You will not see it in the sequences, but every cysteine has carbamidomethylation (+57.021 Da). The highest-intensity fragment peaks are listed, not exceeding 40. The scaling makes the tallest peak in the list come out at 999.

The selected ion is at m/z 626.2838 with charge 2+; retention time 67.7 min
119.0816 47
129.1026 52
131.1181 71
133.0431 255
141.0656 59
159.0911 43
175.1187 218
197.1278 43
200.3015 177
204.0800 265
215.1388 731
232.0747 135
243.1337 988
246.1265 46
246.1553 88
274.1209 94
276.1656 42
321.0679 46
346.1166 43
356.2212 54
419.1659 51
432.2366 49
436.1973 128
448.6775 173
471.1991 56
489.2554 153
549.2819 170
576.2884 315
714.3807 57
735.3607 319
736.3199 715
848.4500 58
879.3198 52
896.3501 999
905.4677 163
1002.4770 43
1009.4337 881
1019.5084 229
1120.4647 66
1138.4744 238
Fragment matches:
* 175.1187 = y1
* 246.1553 = y2
* 432.2366 = y3
* 489.2554 = y4
* 576.2884 = y5
* 736.3199 = y6
* 896.3501 = y7
* 448.6775 = y7²⁺
* 1009.4337 = y8
* 1138.4744 = y9
* 243.1337 = b2
* 356.2212 = b3
* 879.3198 = y7-NH3
* 1120.4647 = y9-H2O
* 215.1388 = a2
* 246.1265 = int IC-CO
* 274.1209 = int IC
* 321.0679 = int CC
* 133.0431 = C(cam) immonium
* 159.0911 = W immonium
Top hit: IEICCSGWAR
Posterior probability: 99%
Theoretical neutral mass: 1250.5536 Da; Error: -0.5 ppm

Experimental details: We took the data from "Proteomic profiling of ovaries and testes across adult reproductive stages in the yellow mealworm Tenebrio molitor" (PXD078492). Species of origin: Tenebrio molitor. Conditions of this sample: material: ovary; time: 1 days post-eclosion. Peptides were generated by digestion with trypsin. Acquisition details: instrument Q Exactive HF, fragmentation HCD.